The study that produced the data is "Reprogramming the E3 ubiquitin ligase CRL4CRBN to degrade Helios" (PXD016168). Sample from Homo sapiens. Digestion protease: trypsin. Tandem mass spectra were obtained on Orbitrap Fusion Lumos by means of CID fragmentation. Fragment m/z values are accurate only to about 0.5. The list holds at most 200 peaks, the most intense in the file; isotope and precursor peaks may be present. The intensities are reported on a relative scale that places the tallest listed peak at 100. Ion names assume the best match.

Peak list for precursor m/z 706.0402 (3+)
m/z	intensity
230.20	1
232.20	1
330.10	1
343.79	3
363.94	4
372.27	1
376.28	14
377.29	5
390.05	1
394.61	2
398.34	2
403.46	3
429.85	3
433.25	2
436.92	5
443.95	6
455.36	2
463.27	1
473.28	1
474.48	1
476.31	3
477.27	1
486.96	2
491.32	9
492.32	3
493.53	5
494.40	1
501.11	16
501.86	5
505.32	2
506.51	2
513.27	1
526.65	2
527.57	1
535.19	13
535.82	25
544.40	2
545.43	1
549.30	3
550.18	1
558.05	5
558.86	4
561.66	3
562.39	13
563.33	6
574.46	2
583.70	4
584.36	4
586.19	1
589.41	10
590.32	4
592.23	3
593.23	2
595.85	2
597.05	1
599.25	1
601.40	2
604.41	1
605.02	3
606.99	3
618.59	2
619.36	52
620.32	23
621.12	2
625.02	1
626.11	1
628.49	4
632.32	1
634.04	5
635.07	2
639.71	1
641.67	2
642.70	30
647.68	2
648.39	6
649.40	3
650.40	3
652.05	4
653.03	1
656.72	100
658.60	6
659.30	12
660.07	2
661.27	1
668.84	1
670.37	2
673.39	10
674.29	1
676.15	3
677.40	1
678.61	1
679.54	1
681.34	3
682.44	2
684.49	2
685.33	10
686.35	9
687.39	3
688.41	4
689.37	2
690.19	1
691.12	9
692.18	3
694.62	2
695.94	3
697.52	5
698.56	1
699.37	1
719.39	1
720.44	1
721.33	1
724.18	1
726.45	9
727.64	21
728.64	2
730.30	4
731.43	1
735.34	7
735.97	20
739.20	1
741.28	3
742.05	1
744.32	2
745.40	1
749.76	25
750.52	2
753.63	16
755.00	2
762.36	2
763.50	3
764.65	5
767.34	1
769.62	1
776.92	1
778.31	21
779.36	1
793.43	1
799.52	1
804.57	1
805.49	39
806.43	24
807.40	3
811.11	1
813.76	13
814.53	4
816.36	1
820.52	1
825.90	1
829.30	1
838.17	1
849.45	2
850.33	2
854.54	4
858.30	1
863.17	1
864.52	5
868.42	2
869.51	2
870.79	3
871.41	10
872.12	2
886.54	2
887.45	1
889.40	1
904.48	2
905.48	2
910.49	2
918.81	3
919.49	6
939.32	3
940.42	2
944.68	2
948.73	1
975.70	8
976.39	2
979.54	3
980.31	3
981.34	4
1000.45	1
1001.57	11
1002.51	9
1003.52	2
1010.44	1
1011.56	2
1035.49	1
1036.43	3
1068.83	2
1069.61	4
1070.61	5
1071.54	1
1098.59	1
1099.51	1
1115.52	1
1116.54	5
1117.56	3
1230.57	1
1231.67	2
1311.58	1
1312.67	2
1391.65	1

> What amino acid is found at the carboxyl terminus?
Lysine, i.e. K.

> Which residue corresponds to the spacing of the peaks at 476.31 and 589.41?
The spacing comes out at 113.10. That corresponds to leucine or isoleucine (L/I), residue mass 113.08.

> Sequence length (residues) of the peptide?
14 residues long.

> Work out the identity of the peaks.
mz,ion
376.28,y(1)
476.31,b(2)
477.27,b(2) isotope
491.32,y(2)
501.11,b(6)^2 or y(7)^2
562.39,y(3)
563.33,y(3) isotope
589.41,b(3)
590.32,b(3) isotope
601.40,y(4)-H2O
619.36,y(4)
620.32,y(4) isotope
656.72,b(9)^2
695.94,y(10)^2
726.45,b(4)
749.76,b(10)^2
778.31,b(11)^2
805.49,y(5)
806.43,y(5) isotope
813.76,b(12)^2
871.41,b(13)^2
904.48,y(6)
1001.57,y(7)
1116.54,y(8)
1117.56,y(8) isotope

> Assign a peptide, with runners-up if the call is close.
[TMT6plex]-FVIHC[Carbamidomethyl]NS[Formyl]PVWGADK[TMT6plex]
Confidence: 90%

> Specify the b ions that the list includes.
b2, b3, b4, b9, b10, b11, b12 and b13.

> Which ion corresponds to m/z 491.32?
The signal at m/z 491.32 is annotated y(2): the last 2 residues (DK), charge 1+.

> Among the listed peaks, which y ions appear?
y1, y2, y3, y4, y5, y6, y7, y8 and y10.

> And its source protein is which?
Core histone macro-H2A.1 (MACROH2A1, O75367), residues 269 to 282.